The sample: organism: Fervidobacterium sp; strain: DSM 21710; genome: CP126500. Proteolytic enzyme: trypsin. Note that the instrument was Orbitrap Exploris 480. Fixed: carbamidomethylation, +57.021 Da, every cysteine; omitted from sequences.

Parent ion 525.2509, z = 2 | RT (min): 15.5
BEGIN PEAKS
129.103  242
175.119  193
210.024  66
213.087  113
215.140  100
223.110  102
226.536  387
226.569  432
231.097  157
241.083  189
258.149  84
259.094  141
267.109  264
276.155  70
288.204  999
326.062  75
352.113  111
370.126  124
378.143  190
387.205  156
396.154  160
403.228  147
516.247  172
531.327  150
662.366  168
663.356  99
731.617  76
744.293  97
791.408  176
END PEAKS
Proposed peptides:
#1 EEEMKDLR - 99%
Chemical formula: C42H72N12O17S
Error: +1.3 ppm
Intensity explained: 53%
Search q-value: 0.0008
Protein match: Keratin, type I cytoskeletal 10 (KRT10, P13645)
Position in protein: 288-295
Order not shown by the fragments: none
Peak annotations:
BEGIN PEAKS
129.103  242 <unassigned>
175.119  193 <y_1>
210.024  66 <unassigned>
213.087  113 <unassigned>
215.140  100 <unassigned>
223.110  102 <unassigned>
226.536  387 <unassigned>
226.569  432 <unassigned>
231.097  157 <a_2>
241.083  189 <b_2-H2O>
258.149  84 <unassigned>
259.094  141 <b_2>
267.109  264 <unassigned>
276.155  70 <unassigned>
288.204  999 <y_2>
326.062  75 <unassigned>
352.113  111 <unassigned>
370.126  124 <b_3-H2O>
378.143  190 <unassigned>
387.205  156 <y_6-H2O^2>
396.154  160 <unassigned>
403.228  147 <y_3>
516.247  172 <p-H2O^2>
531.327  150 <y_4>
662.366  168 <y_5>
663.356  99 <unassigned>
731.617  76 <unassigned>
744.293  97 <b_6-H2O>
791.408  176 <y_6>
END PEAKS